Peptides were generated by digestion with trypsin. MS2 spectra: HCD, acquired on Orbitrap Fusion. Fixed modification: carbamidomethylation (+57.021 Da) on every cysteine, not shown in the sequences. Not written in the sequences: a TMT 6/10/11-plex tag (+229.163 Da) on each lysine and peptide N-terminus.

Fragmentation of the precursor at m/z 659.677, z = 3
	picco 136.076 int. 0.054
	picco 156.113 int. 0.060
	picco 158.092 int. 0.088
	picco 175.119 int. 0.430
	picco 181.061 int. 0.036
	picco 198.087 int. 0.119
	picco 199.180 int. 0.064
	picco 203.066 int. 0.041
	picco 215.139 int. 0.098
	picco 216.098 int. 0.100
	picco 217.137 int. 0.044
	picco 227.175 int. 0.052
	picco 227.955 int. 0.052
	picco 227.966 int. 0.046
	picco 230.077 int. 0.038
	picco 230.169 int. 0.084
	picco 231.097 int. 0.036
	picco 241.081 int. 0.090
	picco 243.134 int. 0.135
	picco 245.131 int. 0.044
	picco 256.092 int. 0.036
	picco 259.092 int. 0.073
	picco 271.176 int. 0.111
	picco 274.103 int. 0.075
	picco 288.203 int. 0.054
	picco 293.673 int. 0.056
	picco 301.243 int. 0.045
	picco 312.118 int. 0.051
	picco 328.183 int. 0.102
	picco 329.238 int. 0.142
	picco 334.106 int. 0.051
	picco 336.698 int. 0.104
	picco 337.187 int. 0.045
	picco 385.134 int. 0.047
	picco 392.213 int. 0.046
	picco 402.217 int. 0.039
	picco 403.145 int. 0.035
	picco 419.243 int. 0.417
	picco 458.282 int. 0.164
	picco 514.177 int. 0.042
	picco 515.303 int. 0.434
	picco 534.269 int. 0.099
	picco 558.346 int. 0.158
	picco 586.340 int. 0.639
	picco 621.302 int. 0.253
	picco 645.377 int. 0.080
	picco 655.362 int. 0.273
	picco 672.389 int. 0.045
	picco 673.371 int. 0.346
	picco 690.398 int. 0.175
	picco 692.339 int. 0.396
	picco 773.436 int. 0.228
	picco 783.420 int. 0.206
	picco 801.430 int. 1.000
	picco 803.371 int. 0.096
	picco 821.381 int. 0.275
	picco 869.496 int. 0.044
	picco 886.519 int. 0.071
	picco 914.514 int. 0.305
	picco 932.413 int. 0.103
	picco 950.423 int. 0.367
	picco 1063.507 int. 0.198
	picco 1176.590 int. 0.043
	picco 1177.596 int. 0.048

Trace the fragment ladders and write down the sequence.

The precursor sits at m/z 659.677 with charge 3+, so the neutral mass is 1976.009 Da.

Take water plus a proton (19.018) as the start and read the y series from the C-terminus:
y1 175.119: +156.101 = R
y2 288.203: +113.084 = L/I
y3 419.243: +131.040 = M
y4 534.269: +115.026 = D
y5 621.302: +87.033 = S
y6 692.339: +71.037 = A
y7 821.381: +129.042 = E
y8 950.423: +129.042 = E
y9 1063.507: +113.084 = L/I
y10 1176.590: +113.083 = L/I
How far from the last y ion to MH+? 800.43 = a gap (residues unknown)

b ladder as read from the N-terminus, with a proton (1.007) as the base:
b1 329.238: +328.231 = V with the terminal +229.16
b2 458.282: +129.044 = E
b3 515.303: +57.021 = G
b4 586.340: +71.037 = A
b5 673.371: +87.031 = S
b6 801.430: +128.059 = Q
b7 914.514: +113.084 = L/I

The match is VEGASQLLEEASDMLR (calculated mass 1976.009 Da). The ladders do not distinguish L from I.

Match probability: 99%
Fragment matches:
ion	m/z
y(1)+	175.119
y(2)+	288.203
y(3)+	419.243
y(4)+	534.269
y(5)+	621.302
y(6)+	692.339
y(7)+	821.381
y(8)+	950.423
y(9)+	1063.507
y(10)+	1176.590
b(1)+	329.238
b(2)+	458.282
b(3)+	515.303
b(4)+	586.340
b(5)+	673.371
b(6)+	801.430
b(7)+	914.514
y(1)-NH3+	158.092
y(2)-NH3+	271.176
y(3)-NH3+	402.217
y(7)-H2O+	803.371
y(8)-H2O+	932.413
b(5)-H2O+	655.362
b(6)-H2O+	783.420
a(1)+	301.243
a(4)+	558.346
a(5)+	645.377
a(6)+	773.436
a(7)+	886.519
internal-SQ-H2O	198.087
internal-LL-CO	199.180
internal-SD	203.066
internal-LE-CO	215.139
internal-SQ	216.098
internal-ML-CO	217.137
internal-LL	227.175
internal-EE-CO	231.097
internal-EE-H2O	241.081
internal-LE	243.134
internal-ML	245.131
internal-ASD-H2O	256.092
internal-EE	259.092
internal-ASD	274.103
internal-SDM	334.106
internal-EASD	403.145
intact tag	230.169
y(10)+ isotope	1177.596